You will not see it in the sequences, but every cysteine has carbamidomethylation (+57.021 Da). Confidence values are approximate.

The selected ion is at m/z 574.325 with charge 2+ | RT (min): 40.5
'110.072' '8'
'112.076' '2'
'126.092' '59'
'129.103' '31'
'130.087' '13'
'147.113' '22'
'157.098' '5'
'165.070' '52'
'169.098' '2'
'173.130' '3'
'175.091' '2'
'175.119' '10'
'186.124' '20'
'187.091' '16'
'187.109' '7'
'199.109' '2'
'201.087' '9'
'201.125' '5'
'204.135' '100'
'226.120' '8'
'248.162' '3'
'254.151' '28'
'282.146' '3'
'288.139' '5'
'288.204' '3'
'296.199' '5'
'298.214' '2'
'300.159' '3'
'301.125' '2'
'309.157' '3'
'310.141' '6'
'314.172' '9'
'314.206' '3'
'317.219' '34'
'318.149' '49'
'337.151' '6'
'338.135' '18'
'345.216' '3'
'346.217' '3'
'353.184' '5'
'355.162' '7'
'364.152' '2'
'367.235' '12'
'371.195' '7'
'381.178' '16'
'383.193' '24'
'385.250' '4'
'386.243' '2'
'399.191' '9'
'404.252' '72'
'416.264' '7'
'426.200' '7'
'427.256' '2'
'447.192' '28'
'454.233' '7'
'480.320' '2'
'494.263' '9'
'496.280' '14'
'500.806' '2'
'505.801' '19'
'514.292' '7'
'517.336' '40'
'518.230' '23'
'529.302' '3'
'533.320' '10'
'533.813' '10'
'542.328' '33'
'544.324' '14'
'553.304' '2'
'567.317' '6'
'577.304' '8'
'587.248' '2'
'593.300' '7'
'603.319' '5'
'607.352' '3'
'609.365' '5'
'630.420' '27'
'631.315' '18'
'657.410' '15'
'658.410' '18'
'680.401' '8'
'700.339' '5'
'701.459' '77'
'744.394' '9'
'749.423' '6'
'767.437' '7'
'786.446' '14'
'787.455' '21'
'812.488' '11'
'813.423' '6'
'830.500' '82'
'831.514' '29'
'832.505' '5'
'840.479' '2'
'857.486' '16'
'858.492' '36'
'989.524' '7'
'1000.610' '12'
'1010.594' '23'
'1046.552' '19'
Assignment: M[+15.9949]K[+42.0106]EALLSIGK (50%); or [+42.0106]-M[+15.9949]KEALLSIGK (50%)
The doubt is over which residue is modified.
Protein: Protein FAM136A (FAM136A, Q96C01)
Residues: 129-138
Neutral mass: 1146.635 Da
Peak annotations, assuming the first:
* 126.092 = imm(K(ac)-NH3)
* 129.103 = y1-H2O
* 130.087 = y1-NH3
* 147.113 = y1
* 173.130 = internal LS-CO
* 186.124 = y2-H2O
* 187.109 = y2-NH3
* 201.087 = internal EA
* 201.125 = internal LS
* 204.135 = y2
* 254.151 = b2-CH4SO
* 282.146 = internal K[+42.0106]E-H2O
* 296.199 = internal LLS-H2O
* 298.214 = internal ALL
* 300.159 = internal K[+42.0106]E
* 301.125 = b2-NH3
* 314.172 = internal EAL
* 314.206 = internal LLS
* 317.219 = y3
* 318.149 = b2
* 353.184 = internal K[+42.0106]EA-H2O
* 371.195 = internal K[+42.0106]EA
* 383.193 = b3-CH4SO
* 386.243 = y4-H2O
* 404.252 = y4
* 427.256 = internal EALL
* 447.192 = b3
* 454.233 = b4-CH4SO
* 500.806 = y9²⁺
* 517.336 = y5
* 518.230 = b4
* 542.328 = precursor-CH4SO²⁺
* 567.317 = b5-CH4SO
* 603.319 = a5
* 630.420 = y6
* 631.315 = b5
* 680.401 = b6-CH4SO
* 701.459 = y7
* 744.394 = b6
* 767.437 = b7-CH4SO
* 812.488 = y8-H2O
* 813.423 = b7-H2O
* 830.500 = y8
* 1000.610 = y9

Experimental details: Species sampled: Homo sapiens. The digest was prepared with trypsin. Ion dissociation was performed by HCD.